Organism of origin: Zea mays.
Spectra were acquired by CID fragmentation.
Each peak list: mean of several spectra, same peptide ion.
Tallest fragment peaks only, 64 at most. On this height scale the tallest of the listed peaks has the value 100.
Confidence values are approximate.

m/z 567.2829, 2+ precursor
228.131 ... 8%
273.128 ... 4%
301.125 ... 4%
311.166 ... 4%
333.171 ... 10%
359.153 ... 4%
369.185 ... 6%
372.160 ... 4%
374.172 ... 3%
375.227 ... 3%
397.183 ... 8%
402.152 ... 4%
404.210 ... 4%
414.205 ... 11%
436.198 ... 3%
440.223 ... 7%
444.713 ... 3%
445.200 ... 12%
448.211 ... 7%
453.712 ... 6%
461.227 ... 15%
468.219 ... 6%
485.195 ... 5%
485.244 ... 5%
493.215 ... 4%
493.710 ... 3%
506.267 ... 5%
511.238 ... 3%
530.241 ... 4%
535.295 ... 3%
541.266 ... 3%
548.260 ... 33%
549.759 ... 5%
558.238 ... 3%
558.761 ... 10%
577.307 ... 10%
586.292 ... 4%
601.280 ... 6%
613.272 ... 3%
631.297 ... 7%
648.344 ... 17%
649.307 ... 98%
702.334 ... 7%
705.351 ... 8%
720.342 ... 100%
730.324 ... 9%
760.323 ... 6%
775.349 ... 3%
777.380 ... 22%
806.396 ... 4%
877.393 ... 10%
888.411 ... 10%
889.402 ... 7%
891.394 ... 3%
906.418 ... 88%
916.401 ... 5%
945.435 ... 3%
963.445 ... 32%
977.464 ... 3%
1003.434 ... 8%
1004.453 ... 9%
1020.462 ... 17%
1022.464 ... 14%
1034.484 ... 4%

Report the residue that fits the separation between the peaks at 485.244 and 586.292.
Peak-to-peak difference 101.048; matches threonine (T), residue mass 101.048.

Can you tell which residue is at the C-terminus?
Lysine (K)

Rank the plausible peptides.
* LNWATSGAGEK [0.99]

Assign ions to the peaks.
b2 (228.13), int. NW-28 (273.13), int. NW (301.13), y3 (333.17), int. NWA (372.16), b3-17 (397.18), y4 (404.21), b3 (414.21), y9-18^2 (444.71), y9-17^2 (445.20), y9^2 (453.71), y5 (461.23), b4-17 (468.22), b4 (485.24), y6 (548.26), parent-17^2 (558.76), b5 (586.29), y7-18 (631.30), y7 (649.31), y8-18 (702.33), y8 (720.34), y9-18 (888.41), y9-17 (889.40), y9 (906.42), y10-17 (1003.43), y10-17 13C (1004.45), y10 (1020.46)

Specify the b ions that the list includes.
b2, b3, b4 and b5.

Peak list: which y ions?
y3, y4, y5, y6, y7, y8, y9 and y10.

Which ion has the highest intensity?
That's y8 at m/z 720.342, in other words the last 8 residues (ATSGAGEK), charge 1+.